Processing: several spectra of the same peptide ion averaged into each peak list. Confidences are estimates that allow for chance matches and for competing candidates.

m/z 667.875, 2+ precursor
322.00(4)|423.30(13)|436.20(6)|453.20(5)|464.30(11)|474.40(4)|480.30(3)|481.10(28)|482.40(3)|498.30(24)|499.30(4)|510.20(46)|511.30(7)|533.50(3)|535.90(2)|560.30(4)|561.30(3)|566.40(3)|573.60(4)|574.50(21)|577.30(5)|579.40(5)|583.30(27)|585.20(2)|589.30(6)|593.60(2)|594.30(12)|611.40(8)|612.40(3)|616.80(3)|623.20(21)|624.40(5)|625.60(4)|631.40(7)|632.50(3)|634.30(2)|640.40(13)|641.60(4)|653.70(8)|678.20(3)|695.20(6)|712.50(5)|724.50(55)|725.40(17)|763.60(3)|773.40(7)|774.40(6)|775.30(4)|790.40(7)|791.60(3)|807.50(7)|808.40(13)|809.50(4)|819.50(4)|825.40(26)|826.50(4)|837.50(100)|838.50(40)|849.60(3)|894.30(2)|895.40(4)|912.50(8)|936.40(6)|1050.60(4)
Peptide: GLNNVITLSTFR
Posterior probability: 0.99
Mods: none; Molecular formula: C59H99N17O18; Explained intensity: 67%; Bonds covered: 6 of 11; From protein: Thiol peroxidase (tpx, P0A862); Species: Escherichia coli
Explained peaks: 423.30 y3, 510.20 y4, 623.20 y5, 724.50 y6, 837.50 y7, 1050.60 y9, 498.30 b5, 611.40 b6, 712.50 b7, 825.40 b8, 912.50 b9, 819.50 y7-H2O, 480.30 b5-H2O, 594.30 b6-NH3, 807.50 b8-H2O, 808.40 b8-NH3, 583.30 y10++ or a6, 499.30 b5 M+1, 511.30 y4 M+1, 612.40 b6 M+1, 725.40 y6 M+1, 809.50 b8-NH3 M+1, 826.50 b8 M+1, 838.50 y7 M+1

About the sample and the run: The sample originates from Escherichia coli. Fragmentation by CID. Expect fragment mass errors of up to 0.5 m/z.